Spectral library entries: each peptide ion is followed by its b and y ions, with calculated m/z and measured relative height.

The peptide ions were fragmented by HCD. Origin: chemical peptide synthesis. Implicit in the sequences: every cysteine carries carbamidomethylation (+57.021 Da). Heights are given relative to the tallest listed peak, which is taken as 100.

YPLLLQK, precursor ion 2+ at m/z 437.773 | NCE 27
147.11	5	y1
261.12	8	b2
275.17	5	y2
356.24	100	y6(2+)
374.21	3	b3
388.26	9	y3
487.29	2	b4
501.34	17	y4
600.38	1	b5
614.42	27	y5
711.48	31	y6

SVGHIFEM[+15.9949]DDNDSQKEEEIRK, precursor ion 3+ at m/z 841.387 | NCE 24
381.19	50	b4
494.27	75	b5
573.81	50	y9(2+)
688.34	25	y11(2+)
1014.94	100	y16(2+)
1071.49	50	y17(2+)

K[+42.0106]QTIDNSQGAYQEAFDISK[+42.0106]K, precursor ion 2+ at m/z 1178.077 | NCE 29
147.11	7	y1
299.17	100	b2
317.22	34	y2
400.22	65	b3
404.25	86	y3
513.30	10	b4
517.33	41	y4
628.33	20	b5
632.36	51	y5
742.37	9	b6
753.35	2	b13(2+)
779.43	37	y6
829.41	8	b7
850.47	39	y7
957.46	6	b8
979.51	30	y8
1014.49	2	b9
1085.52	5	b10
1107.57	22	y9
1248.59	3	b11
1270.63	30	y10
1341.67	11	y11
1398.69	36	y12
1526.75	9	y13
1613.78	11	y14
1727.82	5	y15
1842.85	11	y16
1955.93	2	y17

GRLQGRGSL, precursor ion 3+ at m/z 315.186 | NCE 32
132.10	28	y1
214.13	100	b2
219.13	7	y2
327.21	21	b3
334.70	29	b6(2+)
363.21	29	b7(2+)
406.73	22	b8(2+)
455.27	16	b4
489.28	59	y5
512.29	19	b5
617.34	7	y6
725.42	3	b7

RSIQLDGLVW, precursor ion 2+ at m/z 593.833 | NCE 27
205.10	58	y1
304.17	24	y2
385.71	7	b7(2+)
442.25	7	b8(2+)
485.28	4	b4
491.79	2	b9(2+)
598.37	3	b5
713.39	7	b6
770.42	27	b7
883.50	82	b8
982.57	100	b9

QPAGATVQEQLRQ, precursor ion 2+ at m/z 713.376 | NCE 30
147.08	22	y1
226.12	34	b2
297.16	30	b3
303.18	15	y2
354.18	11	b4
416.26	9	y3
425.21	12	b5
526.26	4	b6
544.32	13	y4
625.33	5	b7
640.34	23	b12(2+)
649.35	100	y12(2+)
673.36	19	y5
801.42	46	y6
882.43	3	b9
900.49	33	y7
1001.54	49	y8
1010.49	3	b10
1072.57	15	y9
1129.60	47	y10
1200.63	20	y11
1297.69	5	y12

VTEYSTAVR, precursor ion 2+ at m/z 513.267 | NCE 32
175.12	18	y1
201.12	24	b2
274.19	4	y2
330.17	3	b3
345.22	10	y3
446.27	15	y4
533.30	58	y5
696.37	92	y6
825.41	100	y7
926.46	49	y8

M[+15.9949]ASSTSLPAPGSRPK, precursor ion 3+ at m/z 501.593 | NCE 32
219.08	12	b2
244.17	1	y2
306.11	5	b3
321.19	73	y6(2+)
356.71	3	y7(2+)
393.14	2	b4
405.24	17	y8(2+)
461.78	2	y9(2+)
487.30	3	y4
494.19	1	b5
544.32	15	y5
581.22	5	b6
599.33	1	y12(2+)
630.31	9	b13(2+)
641.37	100	y6
642.85	2	y13(2+)
694.31	8	b7
712.41	14	y7
809.46	37	y8

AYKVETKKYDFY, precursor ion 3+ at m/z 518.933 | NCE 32
182.08	100	y1
235.11	16	b2
329.15	13	y2
363.20	4	b3
432.22	1	y6(2+)
462.27	12	b4
474.78	2	b8(2+)
482.74	12	y7(2+)
556.31	13	b9(2+)
591.31	9	b5
596.80	11	y9(2+)
613.82	16	b10(2+)
660.85	36	y10(2+)
687.36	17	b11(2+)
692.36	3	b6
735.33	7	y5
742.38	14	y11(2+)
863.43	2	y6
964.48	3	y7
1093.52	4	y8
1192.59	4	y9

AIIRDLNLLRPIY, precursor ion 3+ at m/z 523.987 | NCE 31
182.08	20	y1
185.13	10	b2
548.32	14	y4
569.34	6	b5
589.87	10	b10(2+)
636.87	7	y10(2+)
638.40	5	b11(2+)
661.40	39	y5
682.42	11	b6
693.42	100	y11(2+)
694.94	15	b12(2+)
749.96	9	y12(2+)
774.49	13	y6
796.47	29	b7
888.53	6	y7
909.55	5	b8

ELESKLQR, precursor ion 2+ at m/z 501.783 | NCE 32
175.12	25	y1
243.13	36	b2
272.68	5	y4(2+)
303.18	26	y2
316.20	34	y5(2+)
372.18	4	b3
380.72	23	y6(2+)
416.26	61	y3
437.26	34	y7(2+)
459.21	2	b4
544.36	29	y4
631.39	89	y5
700.39	3	b6
760.43	100	y6
873.52	4	y7

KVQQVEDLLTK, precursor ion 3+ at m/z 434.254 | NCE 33
147.11	64	y1
178.62	5	b3(2+)
228.17	15	b2
242.65	3	b4(2+)
248.16	100	y2
356.23	32	b3
361.24	51	y3
474.33	29	y4
484.29	49	b4
583.36	20	b5
589.36	51	y5
718.40	64	y6
817.47	5	y7
827.43	12	b7

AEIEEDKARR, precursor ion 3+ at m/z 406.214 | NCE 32
175.12	20	y1
201.09	26	b2
265.68	43	y4(2+)
323.19	13	y5(2+)
387.71	23	y6(2+)
402.26	4	y3
452.24	57	y7(2+)
508.78	100	y8(2+)
530.35	6	y4
573.30	24	y9(2+)
645.38	4	y5

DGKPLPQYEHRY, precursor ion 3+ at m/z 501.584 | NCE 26
238.12	5	y3(2+)
301.15	5	b3
302.65	2	y4(2+)
304.67	3	b6(2+)
338.18	3	y2
368.70	6	b7(2+)
384.18	8	y5(2+)
398.20	2	b4
450.23	2	b8(2+)
475.24	18	y3
496.73	86	y7(2+)
511.29	30	b5
553.27	6	y8(2+)
583.29	1	b10(2+)
601.80	100	y9(2+)
604.28	21	y4
608.34	6	b6
665.85	3	y10(2+)
694.36	2	y11(2+)
736.40	14	b7
767.35	30	y5
895.41	5	y6
899.46	1	b8
992.46	18	y7